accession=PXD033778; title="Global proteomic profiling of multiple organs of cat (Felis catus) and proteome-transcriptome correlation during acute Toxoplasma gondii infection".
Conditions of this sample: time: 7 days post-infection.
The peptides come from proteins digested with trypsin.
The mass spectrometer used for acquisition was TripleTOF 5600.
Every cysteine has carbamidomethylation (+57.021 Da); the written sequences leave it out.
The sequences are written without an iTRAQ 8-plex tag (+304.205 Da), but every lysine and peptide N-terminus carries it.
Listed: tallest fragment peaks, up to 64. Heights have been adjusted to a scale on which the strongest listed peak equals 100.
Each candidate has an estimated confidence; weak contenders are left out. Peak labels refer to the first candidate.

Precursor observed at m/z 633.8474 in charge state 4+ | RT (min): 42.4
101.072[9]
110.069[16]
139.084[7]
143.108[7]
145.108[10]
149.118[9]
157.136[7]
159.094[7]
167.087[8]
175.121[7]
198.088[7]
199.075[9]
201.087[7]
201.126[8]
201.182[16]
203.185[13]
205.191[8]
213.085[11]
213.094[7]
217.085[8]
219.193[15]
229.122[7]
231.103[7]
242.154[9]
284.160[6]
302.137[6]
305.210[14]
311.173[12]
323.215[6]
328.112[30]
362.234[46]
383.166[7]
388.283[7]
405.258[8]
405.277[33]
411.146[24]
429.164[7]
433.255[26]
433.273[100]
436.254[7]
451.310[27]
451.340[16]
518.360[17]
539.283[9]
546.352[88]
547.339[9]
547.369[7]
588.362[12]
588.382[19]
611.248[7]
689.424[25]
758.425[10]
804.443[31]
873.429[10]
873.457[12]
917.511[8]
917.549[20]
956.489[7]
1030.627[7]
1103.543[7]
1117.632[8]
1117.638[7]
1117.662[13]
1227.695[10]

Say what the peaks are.
imm(Q) = 101.072; imm(H) = 110.069; int. EA = 201.087; int. PD = 213.085; intact tag = 305.210; int. PDD = 328.112; b1 = 362.234; a2 = 405.277; int. PDDT = 429.164; b2 = 433.273; y1 = 451.310; a3 = 518.360; b3 = 546.352; y2 = 588.382; y3 = 689.424; b5 = 758.425; y4 = 804.443; b6 = 873.457; y5 = 917.549; b7-H2O = 956.489; y6 = 1030.627; b8 = 1103.543; y7 = 1117.662; y8-H2O = 1227.695

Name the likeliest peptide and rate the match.
GALPDDTEALQSLIDTHK
Confidence: near certain
Also possible: none in contention

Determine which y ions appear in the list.
y1, y2, y3, y4, y5, y6 and y7.

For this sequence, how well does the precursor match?
Taking 633.8496 as the calculated m/z, the error equals -3.5 ppm.

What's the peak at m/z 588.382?
The annotation at m/z 588.382 is y2, which stands for the last 2 residues (HK), charge 1+.

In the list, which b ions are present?
b1, b2, b3, b5, b6 and b8.